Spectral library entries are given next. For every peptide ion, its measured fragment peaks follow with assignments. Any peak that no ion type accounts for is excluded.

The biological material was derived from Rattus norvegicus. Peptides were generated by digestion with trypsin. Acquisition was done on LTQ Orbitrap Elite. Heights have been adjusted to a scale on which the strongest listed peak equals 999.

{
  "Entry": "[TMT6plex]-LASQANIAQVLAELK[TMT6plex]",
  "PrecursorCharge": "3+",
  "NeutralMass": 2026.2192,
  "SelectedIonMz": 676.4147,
  "peaks": {"101.071": [263, "imm Q"],"185.128": [264, "int. IA"],"200.103": [171, "int. QA"],"230.171": [344, "whole tag"],"376.275": [699, "y1+"],"489.360": [710, "y2+"],"618.406": [420, "y3+"],"629.387": [459, "b4+"],"689.440": [539, "y4+"],"700.427": [410, "b5+"],"802.533": [416, "y5+"],"814.464": [999, "b6+"]}
}
Certainty: 0.99